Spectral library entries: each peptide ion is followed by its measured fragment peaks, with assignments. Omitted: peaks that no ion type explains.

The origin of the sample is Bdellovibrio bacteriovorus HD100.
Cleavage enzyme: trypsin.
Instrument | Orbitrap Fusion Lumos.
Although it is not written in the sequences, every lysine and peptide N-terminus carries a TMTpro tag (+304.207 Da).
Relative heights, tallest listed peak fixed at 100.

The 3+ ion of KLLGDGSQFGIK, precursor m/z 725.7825
305.214 19 intact tag
369.261 18 b1^2
425.803 26 b2^2
451.320 100 y1
482.345 36 b3^2
510.856 10 b4^2
564.405 19 y2
568.370 82 b5^2
621.425 71 y3
640.401 20 b7^2
695.418 12 b8-H2O^2
704.426 56 b8^2
719.779 18 parent-H2O^3
768.493 48 y4
777.961 26 b9^2
806.470 49 b10^2
863.014 18 b11^2
896.551 11 y5
963.683 12 b3
1040.605 43 y7
1135.735 14 b5
1212.652 25 y9
1325.740 13 y10
Reliability: 99%

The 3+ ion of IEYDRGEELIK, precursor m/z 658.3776
305.214 37 intact tag
390.304 14 a1
418.298 39 b1
451.320 100 y1
491.271 21 b5^2
511.267 20 b6-NH3^2
547.341 27 b2
564.404 51 y2
574.851 48 y7^2
648.822 36 b8^2
677.489 34 y3
705.364 19 b9^2
705.865 29 b9^2+i
713.896 19 y9^2
761.907 20 b10^2
806.531 18 y4
825.430 35 b4
1279.603 15 b8-NH3
Reliability: 99%